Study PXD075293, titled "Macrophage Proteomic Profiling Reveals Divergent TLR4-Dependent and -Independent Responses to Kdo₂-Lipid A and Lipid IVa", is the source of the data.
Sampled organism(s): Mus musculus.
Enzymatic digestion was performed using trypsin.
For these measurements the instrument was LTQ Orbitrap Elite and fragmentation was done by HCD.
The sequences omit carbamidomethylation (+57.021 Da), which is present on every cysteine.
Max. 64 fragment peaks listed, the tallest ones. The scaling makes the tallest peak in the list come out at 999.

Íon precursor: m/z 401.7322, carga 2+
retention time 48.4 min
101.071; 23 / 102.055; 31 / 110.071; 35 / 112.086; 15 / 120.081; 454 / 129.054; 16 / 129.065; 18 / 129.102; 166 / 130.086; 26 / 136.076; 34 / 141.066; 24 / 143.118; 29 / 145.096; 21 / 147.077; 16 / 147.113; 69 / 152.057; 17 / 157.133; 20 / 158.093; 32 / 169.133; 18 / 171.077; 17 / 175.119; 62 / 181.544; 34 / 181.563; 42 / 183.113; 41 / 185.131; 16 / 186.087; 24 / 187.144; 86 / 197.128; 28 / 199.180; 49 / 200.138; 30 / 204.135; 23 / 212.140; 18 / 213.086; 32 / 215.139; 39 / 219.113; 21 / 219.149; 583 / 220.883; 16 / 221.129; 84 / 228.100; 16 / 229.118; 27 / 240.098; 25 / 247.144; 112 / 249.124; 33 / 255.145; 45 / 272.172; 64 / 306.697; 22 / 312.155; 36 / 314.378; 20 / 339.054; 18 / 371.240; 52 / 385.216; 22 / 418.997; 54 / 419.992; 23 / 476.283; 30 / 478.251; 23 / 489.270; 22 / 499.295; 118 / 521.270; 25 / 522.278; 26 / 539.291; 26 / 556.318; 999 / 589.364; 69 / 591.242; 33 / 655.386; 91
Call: FVGQVPR, probability 99%
PTMs: none
Elemental formula: C37H59N11O9
Monoisotopic mass: 801.4497 Da
Bonds covered: 6 of 6
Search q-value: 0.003
Protein match: CUGBP Elav-like family member 1 (Celf1, P28659)
Position in protein: 19-25
Organism: Mus musculus
Neutral mass: 801.450 Da
Termini: one end was not made by the enzyme
Order taken from the database: none
Ions assigned: 101.07 imm. Q, 112.09 imm. R-NH3, 120.08 imm. F, 158.09 y1-NH3, 169.13 internal VP-CO, 175.12 y1, 186.09 internal GQ, 197.13 internal VP, 219.15 a2, 247.14 b2, 255.15 y2-NH3, 272.17 y2, 371.24 y3, 499.30 y4, 539.29 y5-NH3, 556.32 y5, 655.39 y6